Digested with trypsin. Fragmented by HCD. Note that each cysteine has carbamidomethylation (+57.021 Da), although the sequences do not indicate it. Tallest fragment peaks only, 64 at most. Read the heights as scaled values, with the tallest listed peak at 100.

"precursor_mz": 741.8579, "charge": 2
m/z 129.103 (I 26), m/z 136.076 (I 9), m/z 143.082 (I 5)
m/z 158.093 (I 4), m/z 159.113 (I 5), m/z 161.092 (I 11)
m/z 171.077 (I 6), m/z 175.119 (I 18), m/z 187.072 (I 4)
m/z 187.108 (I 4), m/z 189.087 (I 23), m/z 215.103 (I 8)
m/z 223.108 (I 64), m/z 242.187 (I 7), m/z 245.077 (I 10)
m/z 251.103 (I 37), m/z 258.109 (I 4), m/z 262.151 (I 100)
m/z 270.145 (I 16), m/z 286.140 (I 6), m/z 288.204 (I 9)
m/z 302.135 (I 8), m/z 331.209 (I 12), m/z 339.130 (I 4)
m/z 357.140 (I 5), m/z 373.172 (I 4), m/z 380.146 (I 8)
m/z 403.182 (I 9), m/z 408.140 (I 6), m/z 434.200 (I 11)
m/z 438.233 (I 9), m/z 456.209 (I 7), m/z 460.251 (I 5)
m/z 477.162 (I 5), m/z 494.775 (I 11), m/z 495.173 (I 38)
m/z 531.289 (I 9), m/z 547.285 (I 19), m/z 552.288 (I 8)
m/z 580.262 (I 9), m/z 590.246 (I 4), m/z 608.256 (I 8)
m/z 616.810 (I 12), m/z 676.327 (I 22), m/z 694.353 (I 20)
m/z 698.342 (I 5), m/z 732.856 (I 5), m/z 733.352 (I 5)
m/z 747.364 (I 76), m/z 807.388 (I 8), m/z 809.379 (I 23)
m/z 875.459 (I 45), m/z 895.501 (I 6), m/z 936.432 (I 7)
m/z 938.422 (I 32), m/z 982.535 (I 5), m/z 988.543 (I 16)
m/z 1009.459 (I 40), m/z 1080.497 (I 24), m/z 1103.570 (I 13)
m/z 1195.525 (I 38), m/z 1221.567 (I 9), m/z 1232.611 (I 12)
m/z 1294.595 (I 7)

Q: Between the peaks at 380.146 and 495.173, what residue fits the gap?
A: A difference of 115.027 is observed; it matches aspartate (D), residue mass 115.027.

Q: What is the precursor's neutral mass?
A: In daltons, 1481.701, from (m/z − 1.00728) × 2.

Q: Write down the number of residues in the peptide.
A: It contains 13 residues.

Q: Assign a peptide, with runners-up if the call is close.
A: SYEDLKAELGN[Deamidated]SR
Chance of being right: 0.99
Could also be: none found

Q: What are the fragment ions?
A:
136.08,immonium Y
158.09,y1-NH3
175.12,y1
223.11,a2
242.19,internal LK
245.08,internal ED
251.10,b2
262.15,y2
286.14,internal LGN[Deamidated]
373.17,internal LGN[Deamidated]S
380.15,b3
408.14,internal YED
434.20,y4
438.23,y8^2+
477.16,b4-H2O
494.78,y9^2+
495.17,b4
547.29,y5
552.29,y10^2+
580.26,a5
590.25,b5-H2O
608.26,b5
616.81,y11^2+
676.33,y6
698.34,y12^2+
732.86,prec-H2O^2+
733.35,prec-H2O^2+ isotope
747.36,y7
807.39,b7
875.46,y8
936.43,b8
988.54,y9
1103.57,y10
1221.57,b11
1232.61,y11

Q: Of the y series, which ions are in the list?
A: y1, y2, y4, y5, y6, y7, y8, y9, y10, y11 and y12.

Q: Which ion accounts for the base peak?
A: You are looking at y2 at m/z 262.151, which corresponds to the last 2 residues (SR), charge 1+.